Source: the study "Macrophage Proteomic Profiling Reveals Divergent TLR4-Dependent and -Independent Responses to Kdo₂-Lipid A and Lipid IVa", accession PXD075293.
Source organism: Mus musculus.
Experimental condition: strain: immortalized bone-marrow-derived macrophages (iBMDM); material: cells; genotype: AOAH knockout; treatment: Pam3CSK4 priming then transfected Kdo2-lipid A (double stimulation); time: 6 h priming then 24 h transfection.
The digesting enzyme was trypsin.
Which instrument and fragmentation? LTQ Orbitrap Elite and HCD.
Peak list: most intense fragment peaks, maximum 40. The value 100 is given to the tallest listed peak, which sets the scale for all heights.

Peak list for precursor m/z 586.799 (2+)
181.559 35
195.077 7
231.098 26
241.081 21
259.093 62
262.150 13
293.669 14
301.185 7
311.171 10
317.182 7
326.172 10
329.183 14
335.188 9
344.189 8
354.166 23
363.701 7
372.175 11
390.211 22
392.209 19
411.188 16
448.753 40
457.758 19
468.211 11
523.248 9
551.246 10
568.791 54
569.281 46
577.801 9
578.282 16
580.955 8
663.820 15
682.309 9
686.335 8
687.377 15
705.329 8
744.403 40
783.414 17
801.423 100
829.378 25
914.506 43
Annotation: 262.150 -> y2, 390.211 -> y3, 293.669 -> y5²⁺, 687.377 -> y6, 344.189 -> y6²⁺, 744.403 -> y7, 801.423 -> y8, 914.506 -> y9, 457.758 -> y9²⁺, 259.093 -> b2, 372.175 -> b3, 335.188 -> y6-H2O²⁺, 363.701 -> y7-H2O²⁺, 783.414 -> y8-H2O, 392.209 -> y8-H2O²⁺, 448.753 -> y9-H2O²⁺, 241.081 -> b2-H2O, 354.166 -> b3-H2O, 411.188 -> b4-H2O, 468.211 -> b5-H2O, 231.098 -> a2, 577.801 -> precursor-H2O²⁺, 578.282 -> precursor-NH3²⁺, 329.183 -> internal LGGT
Best candidate: EELGGTPVQSR (99%)
Mods: none
Chemical formula: C48H81N15O19
Bonds covered: 7 of 10
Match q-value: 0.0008
Protein's organism: Mus musculus
Observed mass: 1171.583 Da
Specificity: one end was not made by the enzyme
Order taken from the database: P7-V8, S10-R11